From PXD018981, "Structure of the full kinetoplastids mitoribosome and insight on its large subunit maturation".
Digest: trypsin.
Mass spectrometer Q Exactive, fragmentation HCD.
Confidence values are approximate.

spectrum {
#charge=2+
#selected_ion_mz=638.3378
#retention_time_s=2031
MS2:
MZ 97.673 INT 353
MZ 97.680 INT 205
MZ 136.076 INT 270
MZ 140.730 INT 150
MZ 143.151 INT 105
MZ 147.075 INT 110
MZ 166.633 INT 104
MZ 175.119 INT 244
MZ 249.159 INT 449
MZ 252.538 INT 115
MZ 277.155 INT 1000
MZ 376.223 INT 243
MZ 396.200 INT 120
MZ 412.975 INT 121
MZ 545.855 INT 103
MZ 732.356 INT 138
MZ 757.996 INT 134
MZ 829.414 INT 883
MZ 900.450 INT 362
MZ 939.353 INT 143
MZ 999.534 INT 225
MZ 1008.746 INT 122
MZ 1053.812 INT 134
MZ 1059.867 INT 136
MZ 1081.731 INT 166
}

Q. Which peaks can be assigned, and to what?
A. y1 (175.119); y6 (732.356); y7 (829.414); y8 (900.450); y9 (999.534); b2 (277.155); b3 (376.223); a2 (249.159); imm. Y (136.076)

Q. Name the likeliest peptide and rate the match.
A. IYVAPGKEQDR - 99%

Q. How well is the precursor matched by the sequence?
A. Using the theoretical m/z of 638.3382, one obtains an error of -0.7 ppm.

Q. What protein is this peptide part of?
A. Uncharacterized protein (LtaPh_3670100, A0A640L1X1, Leishmania tarentolae), residues 141 to 151.

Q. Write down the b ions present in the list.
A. b2 and b3.